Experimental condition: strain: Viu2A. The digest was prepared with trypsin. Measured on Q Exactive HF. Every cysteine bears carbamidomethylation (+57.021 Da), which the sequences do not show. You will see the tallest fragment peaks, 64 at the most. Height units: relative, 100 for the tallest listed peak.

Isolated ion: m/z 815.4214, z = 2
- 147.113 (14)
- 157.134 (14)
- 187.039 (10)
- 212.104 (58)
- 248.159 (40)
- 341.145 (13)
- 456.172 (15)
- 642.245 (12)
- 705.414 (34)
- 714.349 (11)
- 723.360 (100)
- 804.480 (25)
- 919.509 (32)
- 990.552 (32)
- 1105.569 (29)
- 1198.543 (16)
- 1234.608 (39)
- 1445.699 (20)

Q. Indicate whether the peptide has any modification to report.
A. No, there is none to report.

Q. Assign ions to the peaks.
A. 147.113 is y1 +K; 248.159 is y2 +T; 705.414 is y6; 804.480 is y7 +V; 919.509 is y8 +D; 990.552 is y9 +A; 1105.569 is y10 +D; 1234.608 is y11 +E; 1445.699 is y13 +PN; 723.360 is y13^2+; 714.349 is y13-18^2+; 157.134 is a2; 212.104 is internal PN; 341.145 is internal PNE; 456.172 is internal PNED

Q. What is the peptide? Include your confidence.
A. ALPNEDADVSKEITK
Assignment confidence: 99%

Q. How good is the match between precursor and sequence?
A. Compared with the calculated m/z (815.4201), the error amounts to +1.5 ppm.